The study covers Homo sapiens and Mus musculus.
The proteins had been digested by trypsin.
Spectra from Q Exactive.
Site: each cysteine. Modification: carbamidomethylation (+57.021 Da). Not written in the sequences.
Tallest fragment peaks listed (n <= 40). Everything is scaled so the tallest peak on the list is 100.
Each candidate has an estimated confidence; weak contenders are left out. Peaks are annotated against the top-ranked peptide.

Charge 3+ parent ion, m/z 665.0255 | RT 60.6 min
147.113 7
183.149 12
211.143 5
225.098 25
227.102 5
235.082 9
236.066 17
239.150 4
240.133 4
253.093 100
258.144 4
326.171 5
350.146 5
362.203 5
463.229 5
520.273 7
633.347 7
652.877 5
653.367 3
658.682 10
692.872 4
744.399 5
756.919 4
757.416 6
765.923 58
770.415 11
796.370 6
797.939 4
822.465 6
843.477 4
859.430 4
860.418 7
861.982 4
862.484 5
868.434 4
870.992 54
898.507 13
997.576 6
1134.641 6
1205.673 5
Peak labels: 147.11: y1, 183.15: int PL-CO, 211.14: int PL, 225.10: a2, 227.10: int PE, 235.08: b2-H2O, 253.09: b2, 258.14: y2-NH3, 326.17: int PEV, 350.15: b3, 362.20: y3, 463.23: b4, 520.27: y5, 652.88: y12²⁺, 756.92: y14-H2O²⁺, 757.42: y14-NH3²⁺, 765.92: y14²⁺, 770.42: y7, 822.47: y15²⁺, 859.43: b8, 861.98: y16-H2O²⁺, 862.48: y16-NH3²⁺, 870.99: y16²⁺, 898.51: y8, 997.58: y9, 1134.64: y10, 1205.67: y11
Ranking: {"DHPLPEVAHVKHLSASQK": "99%"}
Mods: none
Formula: C88H141N27O26
Calculated mass: 1992.0541 Da
Bonds covered: 12 of 17
From protein: Cytochrome c oxidase subunit 4 isoform 1, mitochondrial (COX4I1, P13073)
Residues: 43-60
Taxon: Homo sapiens
Order not shown by the fragments: D1-H2, P5-E6, H12-L13, S14-A15, S16-Q17